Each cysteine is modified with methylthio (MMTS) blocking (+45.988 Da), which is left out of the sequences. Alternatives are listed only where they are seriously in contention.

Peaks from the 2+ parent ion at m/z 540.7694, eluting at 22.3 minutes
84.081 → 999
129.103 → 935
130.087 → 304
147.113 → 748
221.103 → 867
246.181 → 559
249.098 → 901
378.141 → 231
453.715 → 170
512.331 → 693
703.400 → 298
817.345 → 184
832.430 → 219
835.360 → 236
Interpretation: (pyro)-QHEAEKEVK
Match confidence: 99%
Also possible: n/a
Modifications: cyclisation to pyroglutamate on the N-terminus; Chemical formula: C46H73N13O17; Mass error: -0.5 ppm; Bonds covered: 4 of 8; Protein match: Cell division control protein 48 (CDC48, P25694); Precursor neutral mass: 1079.524 Da; Residues whose order the peaks leave open: Q1-H2, A4-E7
Peaks accounted for:
84.081  immonium K-NH3
129.103  y1-H2O
130.087  y1-NH3
147.113  y1
221.103  a2
246.181  y2
249.098  b2
378.141  b3
703.400  y6
817.345  b7-H2O
835.360  b7

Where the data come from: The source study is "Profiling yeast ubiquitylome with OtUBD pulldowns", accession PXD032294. Sample source (organism): Saccharomyces cerevisiae. Sample conditions: material: whole cell lysate, affinity pulldown eluate; medium: YPD; time: mid-exponential phase. Digestion enzyme: trypsin. The spectra were recorded on Q Exactive.